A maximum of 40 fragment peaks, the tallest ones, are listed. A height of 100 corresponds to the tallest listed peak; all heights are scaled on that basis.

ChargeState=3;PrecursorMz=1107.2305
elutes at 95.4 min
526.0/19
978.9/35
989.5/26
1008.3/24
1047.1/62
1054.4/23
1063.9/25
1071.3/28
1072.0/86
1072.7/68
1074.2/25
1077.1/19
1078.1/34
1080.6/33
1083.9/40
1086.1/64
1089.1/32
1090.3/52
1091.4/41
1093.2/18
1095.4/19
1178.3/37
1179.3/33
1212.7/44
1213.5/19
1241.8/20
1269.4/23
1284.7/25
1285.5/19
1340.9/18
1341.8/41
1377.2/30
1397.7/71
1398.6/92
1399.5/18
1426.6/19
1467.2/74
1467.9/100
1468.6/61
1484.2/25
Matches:
* VSSLPWLLPYWKDVEEAKPELSLLGDGDY	90%
Mods: none; Elemental formula: C156H231N33O47; Calculated monoisotopic mass: 3318.6700 Da; Precursor error: -0.1 ppm; Backbone bonds with an ion: 10 of 28; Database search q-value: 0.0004; Observed mass: 3318.670 Da; Order not fixed by the main ion series: V1-L4, P5-L7, P9-W11, K12-K18, P19-S22, G27-D28
Labelled peaks: y5 = 526.0 | y11 = 1178.3 | y18²⁺ = 989.5 | y21²⁺ = 1212.7 | y22²⁺ = 1269.4 | y25²⁺ = 1467.2 | y25³⁺ = 978.9 | b18²⁺ = 1072.0 | b22²⁺ = 1284.7 | b24²⁺ = 1397.7 | b25²⁺ = 1426.6 | b26²⁺ = 1484.2 | b28³⁺ = 1047.1 | y11 13C = 1179.3

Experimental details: Sample details: material: liver. Cleavage enzyme: trypsin. Spectra were acquired by CID fragmentation. Fragment masses are of low resolution, good to about 0.5 m/z.